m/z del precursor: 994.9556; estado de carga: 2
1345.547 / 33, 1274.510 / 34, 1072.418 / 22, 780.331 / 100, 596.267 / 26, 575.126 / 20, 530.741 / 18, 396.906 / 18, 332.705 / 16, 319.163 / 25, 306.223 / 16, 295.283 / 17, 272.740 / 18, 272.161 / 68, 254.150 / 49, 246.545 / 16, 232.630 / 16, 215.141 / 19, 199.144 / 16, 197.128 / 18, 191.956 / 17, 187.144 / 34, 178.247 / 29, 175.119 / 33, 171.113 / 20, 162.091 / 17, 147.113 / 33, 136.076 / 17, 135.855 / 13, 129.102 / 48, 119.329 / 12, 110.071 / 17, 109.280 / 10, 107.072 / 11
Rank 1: GITITSAATTC[Carbamidomethyl]NW[Oxidation]NYDGK
Assignment confidence: 0.40
Measured neutral mass: 1987.897 Da
Identified fragments:
- 780.331: y6-H2O
- 272.161: b3
- 254.150: b3-H2O
- 129.102: y1-H2O
- 187.144: internal-IT-CO
- 1274.510: y10
- 1345.547: y11
- 147.113: y1
- 596.267: y5
- 319.163: y3
- 1072.418: y8
- 171.113: b2
- 215.141: internal-IT
- 197.128: internal-IT-H2O
- 136.076: Imm-Y

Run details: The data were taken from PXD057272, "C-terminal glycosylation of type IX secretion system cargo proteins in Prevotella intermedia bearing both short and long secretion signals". The biological source of the sample is Prevotella intermedia ATCC 25611 = DSM 20706. Sample conditions: strain: ATCC 25611; medium: brain-heart infusion and tryptic soy broth with hemin, vitamin K and cysteine; time: 24 h growth. Proteins were digested with trypsin. Instrument = Orbitrap Fusion Lumos.